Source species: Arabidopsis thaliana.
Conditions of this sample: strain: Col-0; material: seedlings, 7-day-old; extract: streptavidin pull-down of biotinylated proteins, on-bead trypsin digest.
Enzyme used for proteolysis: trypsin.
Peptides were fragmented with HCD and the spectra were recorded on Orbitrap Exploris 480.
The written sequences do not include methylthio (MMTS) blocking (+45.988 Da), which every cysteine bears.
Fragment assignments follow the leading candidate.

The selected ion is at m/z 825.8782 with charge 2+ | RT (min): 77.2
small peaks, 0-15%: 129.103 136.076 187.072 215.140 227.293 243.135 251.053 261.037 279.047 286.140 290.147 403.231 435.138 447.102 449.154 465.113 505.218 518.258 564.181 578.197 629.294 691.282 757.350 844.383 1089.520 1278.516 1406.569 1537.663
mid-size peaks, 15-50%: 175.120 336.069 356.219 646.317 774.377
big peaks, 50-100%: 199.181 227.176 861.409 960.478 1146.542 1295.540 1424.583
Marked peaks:
y1 +R: 175.120
y2 +D: 290.147
y3 +I: 403.231
y4 +D: 518.258
y5 +Q: 646.317
y6 +Q: 774.377
y7 +S: 861.409
y8 +V: 960.478
y9 +E: 1089.520
y10 +G: 1146.542
y11 +C: 1295.540
y12 +E: 1424.583
y13 +L: 1537.663
b2 +LL: 227.176
b3 +E: 356.219
b4 +C: 505.218
b6 +GE: 691.282
y5-NH3: 629.294
y6-NH3: 757.350
y7-NH3: 844.383
y11-NH3: 1278.516
y12-H2O: 1406.569
a2: 199.181
internal GE: 187.072
internal LE-CO: 215.140
internal LE: 243.135
internal EC-CO: 251.053
internal EC-H2O: 261.037
internal EC: 279.047
internal GEV: 286.140
internal ECG: 336.069
internal CGEV: 435.138
internal LECG: 449.154
internal ECGE: 465.113
Best candidate: LLECGEVSQQDIDR
Conf.: confident
Elemental formula: C66H111N19O26S2
Calculated mass: 1649.7389 Da
Mass error: +1.8 ppm
Measured neutral mass: 1649.742 Da
Residues whose order the peaks leave open: none